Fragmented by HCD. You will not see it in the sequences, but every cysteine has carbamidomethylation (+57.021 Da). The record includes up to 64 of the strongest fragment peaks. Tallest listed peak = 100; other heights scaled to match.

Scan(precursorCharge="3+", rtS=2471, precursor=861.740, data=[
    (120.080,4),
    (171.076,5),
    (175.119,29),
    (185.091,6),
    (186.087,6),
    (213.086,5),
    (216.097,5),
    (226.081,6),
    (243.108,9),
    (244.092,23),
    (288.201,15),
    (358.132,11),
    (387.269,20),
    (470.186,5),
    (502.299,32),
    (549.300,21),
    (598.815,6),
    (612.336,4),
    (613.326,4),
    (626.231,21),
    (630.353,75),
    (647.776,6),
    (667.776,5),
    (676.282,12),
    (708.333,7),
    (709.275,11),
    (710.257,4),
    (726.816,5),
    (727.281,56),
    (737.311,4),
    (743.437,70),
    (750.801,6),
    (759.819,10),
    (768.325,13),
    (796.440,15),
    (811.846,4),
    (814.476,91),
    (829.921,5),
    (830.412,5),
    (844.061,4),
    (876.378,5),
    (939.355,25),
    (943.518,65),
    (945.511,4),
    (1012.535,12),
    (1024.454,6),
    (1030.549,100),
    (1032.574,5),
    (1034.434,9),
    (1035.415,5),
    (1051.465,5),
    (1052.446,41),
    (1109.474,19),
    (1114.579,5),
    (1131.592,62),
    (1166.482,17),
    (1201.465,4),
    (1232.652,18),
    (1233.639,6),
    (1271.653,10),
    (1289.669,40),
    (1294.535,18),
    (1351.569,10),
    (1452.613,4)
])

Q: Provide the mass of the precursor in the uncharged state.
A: 2582.198 Da, where the mass equals 3 times (m/z − 1.00728).

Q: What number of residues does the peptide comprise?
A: A total of 24 residues.

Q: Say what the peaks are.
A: 175.119 = y1, 288.201 = y2, 387.269 = y3, 502.299 = y4, 630.353 = y5, 743.437 = y6, 814.476 = y7, 943.518 = y8, 1030.549 = y9, 1131.592 = y10, 1232.652 = y11, 1289.669 = y12, 244.092 = b2, 358.132 = b3, 626.231 = b5, 727.281 = b6, 939.355 = b8, 470.186 = b8++, 1052.446 = b9, 1109.474 = b10, 1166.482 = b11, 1294.535 = b12, 647.776 = b12++, 1351.569 = b13, 676.282 = b13++, 1452.613 = b14, 726.816 = b14++, 612.336 = y5-H2O, 613.326 = y5-NH3, 1012.535 = y9-H2O, 1114.579 = y10-NH3, 1271.653 = y12-H2O, 226.081 = b2-H2O, 709.275 = b6-H2O, 710.257 = b6-NH3, 1034.434 = b9-H2O, 1035.415 = b9-NH3, 667.776 = b13-NH3++, 768.325 = b15-H2O++, 811.846 = b16-H2O++, 876.378 = b17-H2O++, 216.097 = a2, 1024.454 = a9, 185.091 = PD-CO internal, 186.087 = GQ internal, 213.086 = PD internal, 243.108 = GGQ internal

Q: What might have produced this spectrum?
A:
#1 NENMHTPDIGGQGTTSEAIQDVIR 99%